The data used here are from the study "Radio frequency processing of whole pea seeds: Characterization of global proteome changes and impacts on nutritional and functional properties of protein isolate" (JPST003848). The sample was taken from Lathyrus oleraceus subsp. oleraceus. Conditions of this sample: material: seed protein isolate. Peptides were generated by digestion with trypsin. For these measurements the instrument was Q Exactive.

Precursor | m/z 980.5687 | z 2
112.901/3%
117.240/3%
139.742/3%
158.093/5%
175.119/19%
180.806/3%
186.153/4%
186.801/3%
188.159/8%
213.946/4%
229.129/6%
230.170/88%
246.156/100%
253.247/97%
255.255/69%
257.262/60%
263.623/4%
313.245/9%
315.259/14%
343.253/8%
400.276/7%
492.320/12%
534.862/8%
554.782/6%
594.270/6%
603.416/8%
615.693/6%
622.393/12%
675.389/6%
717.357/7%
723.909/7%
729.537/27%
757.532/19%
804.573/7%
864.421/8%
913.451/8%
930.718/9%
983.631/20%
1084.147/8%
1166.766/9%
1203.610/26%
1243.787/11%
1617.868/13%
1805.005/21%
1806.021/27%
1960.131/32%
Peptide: (tmt)-LGK(tmt)PEIFPASTDAR
ID confidence: high
Modifications: a TMT 6/10/11-plex tag on the N-terminus and a TMT 6/10/11-plex tag on K3; Elemental formula: C83[13C]8H148N20[15N]2O25; Calculated monoisotopic mass: 1959.1195 Da; Error: +1.7 ppm; Share of listed intensity explained: 50%; Backbone bonds with an ion: 8 of 13; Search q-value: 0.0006; Neutral mass: 1959.123 Da
Marked peaks: y1-17 158.093, y1 175.119, y2-17 229.129, cleaved tag 230.170, y2 246.156, a1 315.259, b1 343.253, b2 400.276, b7^2 622.393, y7 717.357, a3 729.537, b3 757.532, y8 864.421, b5 983.631, y11 1203.610, b7 1243.787, y13 1617.868, precursor 1960.131